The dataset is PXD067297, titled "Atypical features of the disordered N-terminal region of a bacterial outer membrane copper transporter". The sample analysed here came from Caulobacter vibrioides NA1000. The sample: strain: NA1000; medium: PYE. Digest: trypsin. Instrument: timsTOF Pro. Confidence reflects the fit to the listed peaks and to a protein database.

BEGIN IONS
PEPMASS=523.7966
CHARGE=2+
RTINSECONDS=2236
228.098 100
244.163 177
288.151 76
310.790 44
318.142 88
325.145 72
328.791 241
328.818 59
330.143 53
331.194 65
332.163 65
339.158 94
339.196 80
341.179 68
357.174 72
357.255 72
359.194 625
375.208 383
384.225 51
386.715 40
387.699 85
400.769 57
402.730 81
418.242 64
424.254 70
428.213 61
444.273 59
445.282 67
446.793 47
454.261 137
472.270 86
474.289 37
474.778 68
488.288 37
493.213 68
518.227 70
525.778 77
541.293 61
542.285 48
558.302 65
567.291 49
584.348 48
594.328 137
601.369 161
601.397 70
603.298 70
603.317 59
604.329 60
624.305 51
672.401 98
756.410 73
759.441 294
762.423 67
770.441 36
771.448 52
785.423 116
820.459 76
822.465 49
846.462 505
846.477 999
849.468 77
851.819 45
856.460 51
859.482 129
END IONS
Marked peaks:
mz,ion
244.163,y2 +PK
375.208,y3 +M
488.288,y4 +L
601.369,y5 +L
759.441,y7 +SA
846.477,y8 +S
288.151,b3 +SLS
672.401,b7
584.348,y5-NH3
357.174,b4-H2O
428.213,b5-H2O
541.293,b6-H2O
785.423,b8-H2O
359.194,int(LSSA)
Top hit: SLSSALLMPK, 99%
PTMs: none | Theoretical neutral mass: 1045.5842 Da | Error: -5.3 ppm | Intensity explained: 44% | Backbone bonds with an ion: 6 of 9 | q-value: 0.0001 | Source protein: Pole-organizing protein popZ (popZ, A0A0H3C7Y4) | Residues: 122-131 | Peptide ends: one end was not made by the enzyme | Order taken from the database: S1-L2, S4-A5, P9-K10